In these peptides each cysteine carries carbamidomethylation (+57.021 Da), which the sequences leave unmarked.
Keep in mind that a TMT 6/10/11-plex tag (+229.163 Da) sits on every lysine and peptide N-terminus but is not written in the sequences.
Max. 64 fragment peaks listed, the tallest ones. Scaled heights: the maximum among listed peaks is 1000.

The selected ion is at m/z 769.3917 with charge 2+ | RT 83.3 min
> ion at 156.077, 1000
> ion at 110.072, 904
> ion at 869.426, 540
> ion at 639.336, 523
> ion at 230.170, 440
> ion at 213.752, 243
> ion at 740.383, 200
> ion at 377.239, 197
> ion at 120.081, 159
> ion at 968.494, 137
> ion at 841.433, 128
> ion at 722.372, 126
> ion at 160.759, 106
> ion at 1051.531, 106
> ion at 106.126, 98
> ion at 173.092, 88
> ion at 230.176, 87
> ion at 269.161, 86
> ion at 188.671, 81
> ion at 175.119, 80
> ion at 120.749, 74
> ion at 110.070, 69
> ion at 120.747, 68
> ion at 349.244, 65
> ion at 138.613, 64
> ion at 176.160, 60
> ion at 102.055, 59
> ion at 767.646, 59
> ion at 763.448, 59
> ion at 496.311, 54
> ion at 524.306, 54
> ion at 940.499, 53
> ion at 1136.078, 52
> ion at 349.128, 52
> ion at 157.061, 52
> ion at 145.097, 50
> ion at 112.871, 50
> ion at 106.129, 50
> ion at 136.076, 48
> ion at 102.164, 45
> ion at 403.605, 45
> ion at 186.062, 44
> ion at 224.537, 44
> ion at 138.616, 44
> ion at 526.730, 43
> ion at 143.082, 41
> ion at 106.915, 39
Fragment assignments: 156.08 -> y1 +H; 269.16 -> y2 +I; 377.24 -> b1 +F; 524.31 -> b2 +F; 639.34 -> b3 +D; 740.38 -> b4 +T; 869.43 -> b5 +E; 968.49 -> b6 +V; 722.37 -> b4-H2O; 1051.53 -> b7-H2O; 349.24 -> a1; 496.31 -> a2; 841.43 -> a5; 940.50 -> a6; 145.10 -> int(TA-CO); 173.09 -> int(TA); 102.06 -> immonium E; 110.07 -> immonium H; 120.08 -> immonium F; 230.17 -> cleaved tag
Call: FFDTEVTAEIH
Confidence: 0.99
Modified residues: only the fixed ones
Monoisotopic mass: 1536.7663 Da
Precursor mass error: +1.6 ppm
Explained intensity: 73%
Peptide ends: one end was not made by the enzyme
Residues the ladder does not order: T7-E9

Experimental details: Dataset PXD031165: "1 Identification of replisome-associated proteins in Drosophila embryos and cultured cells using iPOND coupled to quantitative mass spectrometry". The sample was sourced from Drosophila melanogaster. Experimental condition: material: whole embryos; time: 3-5 h after egg laying (post-MZT); extract: iPOND streptavidin pull-down of EdU-labelled nascent chromatin; multiplexed conditions: EdU pulse and thymidine chase replicates. Proteolysis: trypsin. Spectra were acquired by HCD fragmentation.